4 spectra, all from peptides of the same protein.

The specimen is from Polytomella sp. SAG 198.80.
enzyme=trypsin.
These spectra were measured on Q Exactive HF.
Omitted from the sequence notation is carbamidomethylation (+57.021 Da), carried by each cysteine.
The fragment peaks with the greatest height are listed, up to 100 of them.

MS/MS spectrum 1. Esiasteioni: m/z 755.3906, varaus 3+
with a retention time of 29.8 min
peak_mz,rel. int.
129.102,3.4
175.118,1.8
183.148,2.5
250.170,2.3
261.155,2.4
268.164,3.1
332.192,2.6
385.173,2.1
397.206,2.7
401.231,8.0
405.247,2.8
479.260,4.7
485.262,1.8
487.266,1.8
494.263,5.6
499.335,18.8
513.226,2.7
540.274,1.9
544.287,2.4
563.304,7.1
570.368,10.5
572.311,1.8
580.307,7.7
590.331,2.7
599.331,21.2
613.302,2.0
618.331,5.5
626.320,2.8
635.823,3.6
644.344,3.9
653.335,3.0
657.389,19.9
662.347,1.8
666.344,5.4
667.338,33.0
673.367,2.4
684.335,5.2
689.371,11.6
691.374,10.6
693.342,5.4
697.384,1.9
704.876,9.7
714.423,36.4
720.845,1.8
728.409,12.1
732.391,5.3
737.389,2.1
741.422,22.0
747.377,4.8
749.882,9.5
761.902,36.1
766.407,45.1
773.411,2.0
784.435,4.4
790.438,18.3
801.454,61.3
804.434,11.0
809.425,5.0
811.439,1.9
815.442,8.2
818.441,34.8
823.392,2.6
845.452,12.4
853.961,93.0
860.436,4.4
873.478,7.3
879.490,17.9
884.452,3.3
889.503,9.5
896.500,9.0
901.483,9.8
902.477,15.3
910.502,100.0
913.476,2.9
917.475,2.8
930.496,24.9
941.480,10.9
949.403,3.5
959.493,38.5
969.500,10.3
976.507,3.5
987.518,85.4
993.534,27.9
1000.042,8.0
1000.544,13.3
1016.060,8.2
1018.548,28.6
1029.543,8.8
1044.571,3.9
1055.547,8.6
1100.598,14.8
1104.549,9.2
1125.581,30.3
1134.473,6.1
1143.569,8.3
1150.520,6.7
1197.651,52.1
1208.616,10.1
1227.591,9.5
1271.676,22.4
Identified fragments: {"y2 +NK": 261.155, "y3 +A": 332.192, "y4 +F": 479.260, "y5 +T": 580.307, "y6 +S": 667.338, "y7 +V": 766.407, "y8 +L": 879.490, "y9 +N": 993.534, "y11 +SQ": 1208.616, "y12^2+ +P": 653.335, "b4": 487.266, "b5 +G": 544.287, "b7 +LA": 728.409, "b8 +S": 815.442, "b9 +S": 902.477, "b10 +G": 959.493, "b12 +PS": 1143.569, "b14^2+ +QN": 693.342, "b15^2+ +L": 749.882, "y1-18": 129.102, "y9-17": 976.507, "b9-18": 884.452, "b10-18": 941.480, "b14-18^2+": 684.335, "internal-PSQNL": 540.274}
Top candidate: KVVCGLASSGPSQNLVSTFANK, 0.99

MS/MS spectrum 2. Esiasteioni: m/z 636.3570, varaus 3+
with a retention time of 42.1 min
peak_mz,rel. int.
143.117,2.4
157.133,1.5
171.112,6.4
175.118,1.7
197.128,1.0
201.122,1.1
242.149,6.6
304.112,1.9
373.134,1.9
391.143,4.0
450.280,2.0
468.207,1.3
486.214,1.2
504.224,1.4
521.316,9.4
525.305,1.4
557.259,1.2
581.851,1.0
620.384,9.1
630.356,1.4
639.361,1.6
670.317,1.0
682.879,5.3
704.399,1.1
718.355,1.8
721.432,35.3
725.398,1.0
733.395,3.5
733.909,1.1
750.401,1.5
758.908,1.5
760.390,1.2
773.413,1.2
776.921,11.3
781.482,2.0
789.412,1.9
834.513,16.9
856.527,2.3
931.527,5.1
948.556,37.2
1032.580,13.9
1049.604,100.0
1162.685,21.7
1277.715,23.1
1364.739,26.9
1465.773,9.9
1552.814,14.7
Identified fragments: {"y1 +R": 175.118, "y3 +FK": 450.280, "y4 +A": 521.316, "y5 +V": 620.384, "y6 +T": 721.432, "y7 +L": 834.513, "y8 +N": 948.556, "y9 +T": 1049.604, "y9^2+": 525.305, "y10 +I": 1162.685, "y10^2+": 581.851, "y11 +D": 1277.715, "y11^2+": 639.361, "y12 +S": 1364.739, "y12^2+": 682.879, "y13 +T": 1465.773, "y13^2+": 733.395, "y14 +S": 1552.814, "y14^2+": 776.921, "b2 +VA": 171.112, "b3 +A": 242.149, "y6-17": 704.399, "y8-17": 931.527, "y9-17": 1032.580, "a2": 143.117, "precursor-18^3+": 630.356, "internal-LS": 201.122, "internal-TSD": 304.112, "internal-STSD": 391.143}
Top candidate: VAALSTSDITNLTVAFKR, 0.99

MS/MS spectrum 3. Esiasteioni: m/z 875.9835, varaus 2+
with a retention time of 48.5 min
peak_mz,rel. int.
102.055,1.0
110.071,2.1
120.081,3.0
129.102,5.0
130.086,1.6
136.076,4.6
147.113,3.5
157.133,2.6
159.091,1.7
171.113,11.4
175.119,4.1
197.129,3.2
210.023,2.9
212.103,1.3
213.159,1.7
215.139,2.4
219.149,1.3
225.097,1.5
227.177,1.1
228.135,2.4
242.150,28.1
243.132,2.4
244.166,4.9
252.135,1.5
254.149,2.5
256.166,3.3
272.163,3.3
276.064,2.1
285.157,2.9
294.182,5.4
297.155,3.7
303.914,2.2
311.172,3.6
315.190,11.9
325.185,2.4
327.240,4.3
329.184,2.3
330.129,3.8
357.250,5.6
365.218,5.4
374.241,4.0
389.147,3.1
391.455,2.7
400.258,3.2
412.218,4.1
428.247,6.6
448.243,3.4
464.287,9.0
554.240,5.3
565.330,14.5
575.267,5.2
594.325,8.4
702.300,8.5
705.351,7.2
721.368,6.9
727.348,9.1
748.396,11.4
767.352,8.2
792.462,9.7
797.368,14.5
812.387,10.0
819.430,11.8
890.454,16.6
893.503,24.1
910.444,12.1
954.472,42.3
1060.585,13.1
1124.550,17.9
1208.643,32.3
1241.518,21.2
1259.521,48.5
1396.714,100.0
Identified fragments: {"y1 +K": 147.113, "y2 +F": 294.182, "y3 +A": 365.218, "y4 +V": 464.287, "y5 +T": 565.330, "y7 +NL": 792.462, "y8 +T": 893.503, "y11 +SDI": 1208.643, "y13 +ST": 1396.714, "b2 +VA": 171.113, "b3 +A": 242.150, "y1-18": 129.102, "y1-17": 130.086, "internal-AAL": 256.166, "internal-ITN-18": 311.172, "internal-ITN": 329.184, "internal-NLTV": 428.247, "imm(F)": 120.081}
Top candidate: VAALSTSDITNLTVAFK, 0.99

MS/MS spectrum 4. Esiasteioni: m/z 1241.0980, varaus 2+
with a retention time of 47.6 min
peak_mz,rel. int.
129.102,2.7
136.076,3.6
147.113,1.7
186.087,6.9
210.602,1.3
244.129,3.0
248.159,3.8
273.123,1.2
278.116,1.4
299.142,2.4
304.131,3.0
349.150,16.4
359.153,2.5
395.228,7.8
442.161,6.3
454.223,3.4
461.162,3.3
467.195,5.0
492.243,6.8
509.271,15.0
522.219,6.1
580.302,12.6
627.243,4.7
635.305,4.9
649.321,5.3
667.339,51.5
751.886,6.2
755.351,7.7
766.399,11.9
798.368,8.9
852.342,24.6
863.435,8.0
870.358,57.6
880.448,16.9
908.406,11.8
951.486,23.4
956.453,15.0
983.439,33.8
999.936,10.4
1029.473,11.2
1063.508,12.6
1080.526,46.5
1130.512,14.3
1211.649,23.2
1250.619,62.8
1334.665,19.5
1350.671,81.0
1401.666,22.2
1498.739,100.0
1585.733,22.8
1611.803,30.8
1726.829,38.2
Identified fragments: {"y1 +K": 147.113, "y2 +T": 248.159, "y3 +F": 395.228, "y4 +N": 509.271, "y5 +A": 580.302, "y6 +S": 667.339, "y7 +V": 766.399, "y8 +N": 880.448, "y9 +A": 951.486, "y10 +E": 1080.526, "y12 +GI": 1250.619, "y14 +FT": 1498.739, "b2 +AN": 186.087, "b3 +Y": 349.150, "b5 +YD": 627.243, "b7 +KD": 870.358, "b8 +L": 983.439, "b9 +F": 1130.512, "b12 +TGI": 1401.666, "y1-18": 129.102, "y4-17": 492.243, "y6-18": 649.321, "y8-17": 863.435, "y10-17": 1063.508, "y13-17": 1334.665, "b7-18": 852.342, "internal-DK": 244.129, "internal-DKD": 359.153, "internal-YYD": 442.161, "internal-YDKD": 522.219, "imm(Y)": 136.076}
Top candidate: ANYYDKDLFTGIEANVSANFTK, 0.99

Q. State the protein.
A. Uncharacterized protein (PPAR00522_LOCUS3193, A0A7S0UQX3, Polytomella parva).

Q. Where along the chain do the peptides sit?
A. KVVCGLASSGPSQNLVSTFANK (67-88), VAALSTSDITNLTVAFK (132-148), VAALSTSDITNLTVAFKR (132-149), ANYYDKDLFTGIEANVSANFTK (150-171).

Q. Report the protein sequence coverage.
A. 62 of 325 amino acid residues (19%).